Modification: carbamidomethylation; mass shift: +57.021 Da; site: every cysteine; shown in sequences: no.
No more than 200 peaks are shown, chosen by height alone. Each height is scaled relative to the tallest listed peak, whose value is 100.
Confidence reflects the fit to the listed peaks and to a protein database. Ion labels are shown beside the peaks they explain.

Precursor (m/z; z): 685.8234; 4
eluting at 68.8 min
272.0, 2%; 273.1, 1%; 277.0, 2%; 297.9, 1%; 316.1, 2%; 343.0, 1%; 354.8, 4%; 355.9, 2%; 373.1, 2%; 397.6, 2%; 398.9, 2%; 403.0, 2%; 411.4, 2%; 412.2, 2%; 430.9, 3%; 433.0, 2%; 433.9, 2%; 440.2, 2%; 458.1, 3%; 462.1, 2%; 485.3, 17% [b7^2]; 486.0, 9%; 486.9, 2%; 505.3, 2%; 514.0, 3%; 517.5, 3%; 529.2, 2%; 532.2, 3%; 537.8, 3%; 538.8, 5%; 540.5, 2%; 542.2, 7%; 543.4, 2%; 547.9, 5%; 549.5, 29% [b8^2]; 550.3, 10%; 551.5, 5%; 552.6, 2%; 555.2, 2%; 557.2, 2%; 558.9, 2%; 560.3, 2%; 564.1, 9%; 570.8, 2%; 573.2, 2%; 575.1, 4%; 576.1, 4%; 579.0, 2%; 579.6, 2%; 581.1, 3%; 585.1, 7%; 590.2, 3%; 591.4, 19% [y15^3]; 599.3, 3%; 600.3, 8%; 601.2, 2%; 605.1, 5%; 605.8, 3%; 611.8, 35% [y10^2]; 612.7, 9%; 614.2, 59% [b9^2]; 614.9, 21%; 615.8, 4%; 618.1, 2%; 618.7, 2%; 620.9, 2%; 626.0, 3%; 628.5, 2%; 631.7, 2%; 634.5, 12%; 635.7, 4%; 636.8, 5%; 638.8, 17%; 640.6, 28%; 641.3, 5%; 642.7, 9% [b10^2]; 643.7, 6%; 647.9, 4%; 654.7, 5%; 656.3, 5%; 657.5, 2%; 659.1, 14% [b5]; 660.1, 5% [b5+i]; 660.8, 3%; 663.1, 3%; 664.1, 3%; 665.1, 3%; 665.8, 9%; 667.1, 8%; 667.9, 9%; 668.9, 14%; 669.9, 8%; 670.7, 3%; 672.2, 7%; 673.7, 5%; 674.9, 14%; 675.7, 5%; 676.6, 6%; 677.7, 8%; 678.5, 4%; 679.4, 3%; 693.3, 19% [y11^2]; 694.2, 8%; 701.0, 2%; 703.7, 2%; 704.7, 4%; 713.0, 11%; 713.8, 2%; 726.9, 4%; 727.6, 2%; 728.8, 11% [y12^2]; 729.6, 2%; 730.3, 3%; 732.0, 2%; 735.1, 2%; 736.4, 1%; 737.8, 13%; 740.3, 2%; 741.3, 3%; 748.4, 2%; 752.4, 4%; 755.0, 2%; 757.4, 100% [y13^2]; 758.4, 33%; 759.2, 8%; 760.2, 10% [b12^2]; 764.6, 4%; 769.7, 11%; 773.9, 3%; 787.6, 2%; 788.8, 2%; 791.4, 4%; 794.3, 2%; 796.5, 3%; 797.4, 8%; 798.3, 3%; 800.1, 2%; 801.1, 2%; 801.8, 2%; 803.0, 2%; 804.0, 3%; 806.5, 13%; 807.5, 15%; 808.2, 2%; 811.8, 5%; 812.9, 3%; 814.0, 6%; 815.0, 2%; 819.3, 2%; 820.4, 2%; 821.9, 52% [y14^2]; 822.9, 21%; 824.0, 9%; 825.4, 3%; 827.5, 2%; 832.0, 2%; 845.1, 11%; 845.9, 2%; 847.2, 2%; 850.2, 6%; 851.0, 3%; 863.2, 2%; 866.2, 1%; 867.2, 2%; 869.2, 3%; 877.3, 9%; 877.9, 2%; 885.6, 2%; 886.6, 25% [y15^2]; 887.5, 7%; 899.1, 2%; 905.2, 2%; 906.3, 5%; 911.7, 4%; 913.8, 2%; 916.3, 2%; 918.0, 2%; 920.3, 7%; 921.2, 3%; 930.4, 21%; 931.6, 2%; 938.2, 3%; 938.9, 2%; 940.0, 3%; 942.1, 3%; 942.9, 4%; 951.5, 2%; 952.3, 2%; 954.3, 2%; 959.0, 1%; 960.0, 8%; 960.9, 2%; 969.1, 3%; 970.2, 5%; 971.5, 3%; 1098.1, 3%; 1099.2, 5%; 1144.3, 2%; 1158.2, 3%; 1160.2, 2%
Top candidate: ERPEFYFEEGAYPEQIDWLGHK
Assignment confidence: 90%
Competing matches: none found
Modified residues: none
Elemental formula: C128H174N30O38
Error: +1.4 ppm
Backbone bonds with an ion: 7 of 21
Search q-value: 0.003
Residues whose order the peaks leave open: E1-F5, Y6-F7, P13-K22

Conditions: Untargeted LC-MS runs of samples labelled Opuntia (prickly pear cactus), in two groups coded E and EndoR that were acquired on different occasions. Digested with trypsin. These are CID spectra. Fragment tolerance: 0.5 m/z.